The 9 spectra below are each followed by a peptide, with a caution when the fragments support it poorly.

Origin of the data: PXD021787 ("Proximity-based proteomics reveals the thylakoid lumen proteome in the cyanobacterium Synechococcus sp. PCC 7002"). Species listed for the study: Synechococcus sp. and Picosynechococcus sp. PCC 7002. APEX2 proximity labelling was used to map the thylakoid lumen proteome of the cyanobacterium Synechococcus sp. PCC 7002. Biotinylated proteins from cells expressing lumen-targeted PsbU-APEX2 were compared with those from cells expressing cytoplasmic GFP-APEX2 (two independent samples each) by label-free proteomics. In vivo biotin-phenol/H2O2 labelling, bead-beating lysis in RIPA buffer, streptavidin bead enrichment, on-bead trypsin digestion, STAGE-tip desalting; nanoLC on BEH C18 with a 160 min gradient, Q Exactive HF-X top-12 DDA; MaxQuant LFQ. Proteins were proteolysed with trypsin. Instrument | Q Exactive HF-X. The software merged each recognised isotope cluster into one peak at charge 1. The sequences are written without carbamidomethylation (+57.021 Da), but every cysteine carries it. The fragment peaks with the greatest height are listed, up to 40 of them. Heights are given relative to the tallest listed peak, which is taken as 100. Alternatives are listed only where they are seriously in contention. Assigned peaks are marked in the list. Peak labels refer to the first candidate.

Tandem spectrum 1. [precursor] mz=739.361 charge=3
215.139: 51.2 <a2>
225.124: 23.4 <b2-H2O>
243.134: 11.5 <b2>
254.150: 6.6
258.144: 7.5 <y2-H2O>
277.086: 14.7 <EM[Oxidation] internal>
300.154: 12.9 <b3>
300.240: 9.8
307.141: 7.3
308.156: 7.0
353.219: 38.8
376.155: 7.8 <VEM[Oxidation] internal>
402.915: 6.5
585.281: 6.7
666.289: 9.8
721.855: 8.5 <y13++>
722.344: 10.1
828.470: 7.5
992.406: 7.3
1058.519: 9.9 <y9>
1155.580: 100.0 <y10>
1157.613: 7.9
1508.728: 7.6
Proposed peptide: ELGVEM[Oxidation]VSAEPPAKDEELEK
Chance of being right: 0.90
Alternatives: none
Molecular formula: C94H154N22O37S; Calculated monoisotopic mass: 2215.0566 Da; Source protein: Polyribonucleotide nucleotidyltransferase (pnp, B1XJU0); Precursor neutral mass: 2215.061 Da; Order not shown by the fragments: E1-L2, V4-V7, S8-E10, P12-K20

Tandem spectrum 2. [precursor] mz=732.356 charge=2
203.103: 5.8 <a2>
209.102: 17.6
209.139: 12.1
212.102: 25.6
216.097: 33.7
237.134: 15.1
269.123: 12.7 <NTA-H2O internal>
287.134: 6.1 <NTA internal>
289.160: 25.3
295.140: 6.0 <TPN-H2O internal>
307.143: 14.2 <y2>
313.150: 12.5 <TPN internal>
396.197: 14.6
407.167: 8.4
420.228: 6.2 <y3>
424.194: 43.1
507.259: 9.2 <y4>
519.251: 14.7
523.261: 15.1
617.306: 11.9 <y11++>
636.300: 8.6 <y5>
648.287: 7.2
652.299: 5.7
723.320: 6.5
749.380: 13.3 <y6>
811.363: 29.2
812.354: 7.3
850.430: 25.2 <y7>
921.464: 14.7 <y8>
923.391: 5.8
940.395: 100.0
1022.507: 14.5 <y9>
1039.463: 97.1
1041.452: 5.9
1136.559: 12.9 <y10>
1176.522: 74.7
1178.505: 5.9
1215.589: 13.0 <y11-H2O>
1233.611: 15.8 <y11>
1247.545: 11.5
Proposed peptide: ETPNTATIESLCK
Chance of being right: 0.99
Alternatives: none
Molecular formula: C60H102N16O24S; Calculated monoisotopic mass: 1462.6974 Da; Source protein: Proline--tRNA ligase (proS, B1XP53); Precursor neutral mass: 1462.697 Da; Order not shown by the fragments: E1-T2, C12-K13

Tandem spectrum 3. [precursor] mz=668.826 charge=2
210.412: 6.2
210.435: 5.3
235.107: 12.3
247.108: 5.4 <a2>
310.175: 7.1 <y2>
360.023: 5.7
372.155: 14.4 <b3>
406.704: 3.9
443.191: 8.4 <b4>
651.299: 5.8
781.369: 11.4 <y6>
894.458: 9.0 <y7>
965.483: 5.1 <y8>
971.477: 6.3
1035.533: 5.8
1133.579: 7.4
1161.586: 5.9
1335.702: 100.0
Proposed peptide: [Gln->pyro-Glu]-QYPALVQEDYK
Chance of being right: 0.90
Alternatives: none
Molecular formula: C62H89N13O20; Calculated monoisotopic mass: 1335.6347 Da; Source protein: Small ribosomal subunit protein uS3 (rpsC, B1XJT3); Precursor neutral mass: 1335.637 Da; Order not shown by the fragments: Q1-P3, V6-D9, Y10-K11

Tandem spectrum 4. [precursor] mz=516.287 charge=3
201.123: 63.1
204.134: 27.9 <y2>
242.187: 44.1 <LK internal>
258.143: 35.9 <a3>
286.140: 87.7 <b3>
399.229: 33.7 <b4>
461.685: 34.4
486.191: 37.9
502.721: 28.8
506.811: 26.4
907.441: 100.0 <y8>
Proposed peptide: LGDILKPLNSEYGK
Chance of being right: 0.90
Alternatives: none
Molecular formula: C70H115N17O22; Calculated monoisotopic mass: 1545.8403 Da; Source protein: Photosystem II reaction center protein H (psbH, B1XIE1); Precursor neutral mass: 1545.839 Da; Order not shown by the fragments: L1-D3, L5-K6, P7-Y12, G13-K14

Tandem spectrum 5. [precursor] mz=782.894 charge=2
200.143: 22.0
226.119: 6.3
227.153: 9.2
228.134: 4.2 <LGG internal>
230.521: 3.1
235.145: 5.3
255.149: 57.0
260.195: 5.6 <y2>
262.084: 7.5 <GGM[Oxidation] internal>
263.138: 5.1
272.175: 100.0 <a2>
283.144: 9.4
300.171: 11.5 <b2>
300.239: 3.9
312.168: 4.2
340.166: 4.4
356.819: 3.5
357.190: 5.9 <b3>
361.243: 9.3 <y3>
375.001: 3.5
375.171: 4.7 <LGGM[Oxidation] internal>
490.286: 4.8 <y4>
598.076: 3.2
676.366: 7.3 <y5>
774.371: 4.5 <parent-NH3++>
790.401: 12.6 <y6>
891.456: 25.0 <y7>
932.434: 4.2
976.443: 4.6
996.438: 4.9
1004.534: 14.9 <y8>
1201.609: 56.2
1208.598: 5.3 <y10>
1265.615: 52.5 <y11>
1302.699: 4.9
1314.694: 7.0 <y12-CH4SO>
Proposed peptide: WLGGM[Oxidation]LTNWETIK
Chance of being right: 0.99
Alternatives: none
Molecular formula: C72H109N17O20S; Calculated monoisotopic mass: 1563.7756 Da; Source protein: Small ribosomal subunit protein uS2 (rpsB, B1XQQ1); Precursor neutral mass: 1563.773 Da; Order not shown by the fragments: W1-L2, G4-M5, I12-K13

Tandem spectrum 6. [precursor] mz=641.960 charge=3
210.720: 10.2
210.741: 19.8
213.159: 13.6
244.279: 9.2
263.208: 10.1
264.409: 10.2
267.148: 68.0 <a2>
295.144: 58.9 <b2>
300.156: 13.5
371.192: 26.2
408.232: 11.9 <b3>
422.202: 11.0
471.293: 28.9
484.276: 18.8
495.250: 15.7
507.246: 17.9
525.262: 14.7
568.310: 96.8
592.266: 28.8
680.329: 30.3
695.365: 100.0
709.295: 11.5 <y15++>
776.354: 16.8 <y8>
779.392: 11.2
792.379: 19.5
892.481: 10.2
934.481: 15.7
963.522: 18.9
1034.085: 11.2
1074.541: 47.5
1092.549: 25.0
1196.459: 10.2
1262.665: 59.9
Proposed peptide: FFIVADGM[Oxidation]GGHAGGEEASR
Chance of being right: 0.60
Alternatives: none
Precursor neutral mass: 1922.858 Da

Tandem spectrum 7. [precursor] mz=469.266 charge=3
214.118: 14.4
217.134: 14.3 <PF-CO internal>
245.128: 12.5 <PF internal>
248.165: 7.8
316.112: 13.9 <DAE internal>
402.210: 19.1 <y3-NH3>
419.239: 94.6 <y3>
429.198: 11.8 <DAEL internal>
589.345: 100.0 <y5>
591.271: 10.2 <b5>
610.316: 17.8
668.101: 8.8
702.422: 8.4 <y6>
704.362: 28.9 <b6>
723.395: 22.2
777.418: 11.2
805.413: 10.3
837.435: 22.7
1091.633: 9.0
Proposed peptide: FKDAELIGIPFR
Chance of being right: 0.90
Alternatives: none
Molecular formula: C67H104N16O17; Calculated monoisotopic mass: 1404.7765 Da; Source protein: Proline--tRNA ligase (proS, B1XP53); Precursor neutral mass: 1404.776 Da; Order not shown by the fragments: F1-E5, G8-I9, P10-R12

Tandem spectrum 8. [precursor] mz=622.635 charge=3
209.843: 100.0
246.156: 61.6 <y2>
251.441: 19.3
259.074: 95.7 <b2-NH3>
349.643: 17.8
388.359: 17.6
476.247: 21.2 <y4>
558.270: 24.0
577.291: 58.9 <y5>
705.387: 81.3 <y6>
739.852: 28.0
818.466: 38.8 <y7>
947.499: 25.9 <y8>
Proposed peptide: QM[Oxidation]LDSAEQEIKTTEAR
Chance of being right: 0.90
Alternatives: none
Molecular formula: C75H128N22O31S; Calculated monoisotopic mass: 1864.8837 Da; Source protein: DNA-directed RNA polymerase subunit beta' (rpoC2, B1XHW1); Precursor neutral mass: 1864.883 Da; Order not shown by the fragments: Q1-Q8, T13-E14, A15-R16

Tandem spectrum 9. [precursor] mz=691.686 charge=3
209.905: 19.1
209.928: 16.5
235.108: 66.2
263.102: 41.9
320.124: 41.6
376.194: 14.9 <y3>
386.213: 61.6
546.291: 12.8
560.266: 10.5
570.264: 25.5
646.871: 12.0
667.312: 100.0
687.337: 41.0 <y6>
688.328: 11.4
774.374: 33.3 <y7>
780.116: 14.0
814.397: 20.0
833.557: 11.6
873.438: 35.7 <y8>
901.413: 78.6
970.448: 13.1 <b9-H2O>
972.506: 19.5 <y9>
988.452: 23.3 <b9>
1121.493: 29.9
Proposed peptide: VTVTQEDNTIVVSPVDNSR
Chance of being right: 0.90
Alternatives: none
Molecular formula: C86H145N25O34; Calculated monoisotopic mass: 2072.0386 Da; Source protein: Large ribosomal subunit protein uL6 (rplF, B1XJJ3); Precursor neutral mass: 2072.036 Da; Order not shown by the fragments: V1-T9, P14-D16, N17-R19